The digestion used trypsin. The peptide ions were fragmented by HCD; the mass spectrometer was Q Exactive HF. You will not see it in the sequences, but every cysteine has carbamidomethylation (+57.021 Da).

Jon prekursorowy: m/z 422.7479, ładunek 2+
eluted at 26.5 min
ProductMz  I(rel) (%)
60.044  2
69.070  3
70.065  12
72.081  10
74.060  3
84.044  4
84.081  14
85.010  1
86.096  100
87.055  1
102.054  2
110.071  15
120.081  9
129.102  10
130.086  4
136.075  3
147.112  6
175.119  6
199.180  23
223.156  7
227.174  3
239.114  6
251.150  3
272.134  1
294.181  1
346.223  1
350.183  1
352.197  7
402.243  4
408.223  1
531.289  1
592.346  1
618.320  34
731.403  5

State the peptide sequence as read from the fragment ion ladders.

The uncharged mass of the precursor at m/z 422.7479 (2+) is 843.481 Da.

y series, C-terminal residue first, counted from water plus a proton (19.018):
y1 175.119: +156.101 = R
y3 402.243: +227.124 = a gap that fits A + R, or L/I + N, or Q + V (order open)
y4 531.289: +129.046 = E
y5 618.320: +87.031 = S
y6 731.403: +113.083 = L/I
The last y ion falls 113.09 short of MH+, which corresponds to L/I

That gives LLSE[227.124]R; these steps do not settle the rest. L is written for L/I.

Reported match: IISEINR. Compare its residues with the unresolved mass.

Gap 227.124 -> IN (227.127)
Calculated mass 843.481 Da; observed 843.481 Da.

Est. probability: 99%
Ions assigned:
60.044	immonium S
84.044	immonium E-H2O
86.096	immonium L/I
87.055	immonium N
102.054	immonium E
175.119	y1+
199.180	a2+
227.174	b2+
272.134	y2-NH3+
402.243	y3+
531.289	y4+
618.320	y5+
731.403	y6+